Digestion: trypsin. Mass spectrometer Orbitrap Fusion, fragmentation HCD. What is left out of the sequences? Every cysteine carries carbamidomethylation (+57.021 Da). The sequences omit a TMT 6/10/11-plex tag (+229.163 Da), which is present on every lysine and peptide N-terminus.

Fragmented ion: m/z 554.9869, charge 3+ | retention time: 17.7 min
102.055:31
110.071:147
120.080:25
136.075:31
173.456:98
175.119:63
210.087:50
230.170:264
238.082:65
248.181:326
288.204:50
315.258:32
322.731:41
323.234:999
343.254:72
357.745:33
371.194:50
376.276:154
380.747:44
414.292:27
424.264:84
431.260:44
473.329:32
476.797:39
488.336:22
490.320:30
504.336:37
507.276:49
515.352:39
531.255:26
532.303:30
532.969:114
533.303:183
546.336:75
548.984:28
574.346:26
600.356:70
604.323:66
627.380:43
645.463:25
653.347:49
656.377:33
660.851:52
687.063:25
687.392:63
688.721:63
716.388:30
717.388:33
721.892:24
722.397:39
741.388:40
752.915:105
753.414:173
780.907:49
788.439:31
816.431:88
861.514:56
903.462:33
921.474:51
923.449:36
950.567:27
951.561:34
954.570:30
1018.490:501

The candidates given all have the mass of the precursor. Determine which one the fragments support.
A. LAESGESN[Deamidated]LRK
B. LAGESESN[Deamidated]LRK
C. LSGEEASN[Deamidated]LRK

Pick B, LAGESESN[Deamidated]LRK. Totals of matched b and y ions: 12 for A, 14 for B and 10 for C.

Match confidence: confident
Ions assigned: 102.055 Imm-E, 230.170 cleaved tag, 315.258 a1, 323.234 y3++, 343.254 b1, 376.276 y1, 380.747 y4++, 414.292 b2, 424.264 y5++, 515.352 y2-NH3, 532.303 y7++, 548.984 precursor-H2O+++, 600.356 b4, 645.463 y3, 660.851 y10++, 687.392 b5, 788.439 a6, 816.431 b6, 903.462 b7, 1018.490 b8